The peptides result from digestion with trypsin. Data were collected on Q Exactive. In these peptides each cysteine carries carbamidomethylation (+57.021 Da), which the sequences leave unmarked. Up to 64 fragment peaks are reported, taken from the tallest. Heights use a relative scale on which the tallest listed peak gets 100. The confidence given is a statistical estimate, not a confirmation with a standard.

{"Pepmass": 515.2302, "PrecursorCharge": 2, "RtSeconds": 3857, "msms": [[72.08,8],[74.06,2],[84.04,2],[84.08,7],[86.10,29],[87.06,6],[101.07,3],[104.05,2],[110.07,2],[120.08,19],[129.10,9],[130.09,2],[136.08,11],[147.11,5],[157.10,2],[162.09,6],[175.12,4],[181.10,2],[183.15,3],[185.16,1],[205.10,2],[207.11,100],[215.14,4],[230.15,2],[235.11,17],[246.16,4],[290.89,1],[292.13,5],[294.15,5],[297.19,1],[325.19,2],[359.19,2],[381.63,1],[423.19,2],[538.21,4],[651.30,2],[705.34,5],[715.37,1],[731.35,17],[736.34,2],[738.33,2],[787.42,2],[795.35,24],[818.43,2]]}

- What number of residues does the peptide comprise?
  9 residues long.

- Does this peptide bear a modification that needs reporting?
  Modified: yes (oxidation on M8).

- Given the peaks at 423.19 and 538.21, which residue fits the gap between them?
  Subtraction gives 115.02, which matches the residue mass of aspartate (D) (115.03).

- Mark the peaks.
  84.04: Imm-E-H2O, 84.08: Imm-K-NH3, 86.10: Imm-L/I, 104.05: Imm-M, 120.08: Imm-F, 129.10: y(1)-H2O, 130.09: y(1)-NH3, 147.11: y(1), 207.11: a(2), 230.15: y(2)-CH4SO, 235.11: b(2), 292.13: b(3), 294.15: y(2), 359.19: y(3)-CH4SO, 423.19: y(3), 538.21: y(4), 651.30: y(5), 731.35: y(7)-CH4SO, 738.33: y(6), 795.35: y(7)

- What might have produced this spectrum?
  SFGSLDEM(+15.99)K
P(correct): 0.99

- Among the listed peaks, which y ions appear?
  y1, y2, y3, y4, y5, y6 and y7.